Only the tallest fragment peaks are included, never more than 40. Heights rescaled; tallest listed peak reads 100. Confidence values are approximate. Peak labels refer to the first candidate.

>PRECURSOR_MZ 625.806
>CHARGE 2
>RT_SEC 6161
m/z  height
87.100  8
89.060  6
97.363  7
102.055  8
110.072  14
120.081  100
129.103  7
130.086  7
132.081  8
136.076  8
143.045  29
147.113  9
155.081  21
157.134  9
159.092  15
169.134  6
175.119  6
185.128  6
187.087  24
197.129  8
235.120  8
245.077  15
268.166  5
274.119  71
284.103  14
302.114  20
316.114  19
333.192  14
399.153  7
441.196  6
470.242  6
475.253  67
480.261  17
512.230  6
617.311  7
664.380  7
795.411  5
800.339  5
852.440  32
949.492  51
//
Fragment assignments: 120.081 (F immonium); 129.103 (y_1-H2O); 130.086 (y_1-NH3); 147.113 (y_1); 155.081 (internal-PG); 157.134 (internal-AL-CO); 159.092 (W immonium); 185.128 (internal-AL); 274.119 (a_2); 284.103 (b_2-H2O); 302.114 (b_2); 333.192 (y_2); 470.242 (internal-PGMAL); 475.253 (y_8++); 480.261 (y_3); 617.311 (internal-PGMALF); 664.380 (y_5); 795.411 (y_6); 852.440 (y_7); 949.492 (y_8)
Proposed peptides: {"DWPGMALFWK": "confident, 99%"}
Mods: none; Chemical formula: C62H83N13O13S; Calculated mass: 1249.5954 Da; Cleavages seen: 7 of 9; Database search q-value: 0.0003; Source protein: Lytic transglycosylase, catalytic (Pden_0705, A1AZX3); Protein positions: 85-94; Precursor neutral mass: 1249.597 Da; Order not fixed by the main ion series: D1-W2, A6-L7

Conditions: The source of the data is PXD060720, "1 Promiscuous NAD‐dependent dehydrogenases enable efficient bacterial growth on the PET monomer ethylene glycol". Material from Paracoccus denitrificans SD1 was analysed. Sample details: material: cells. The digesting enzyme was trypsin. Setup: Orbitrap Exploris 480, HCD.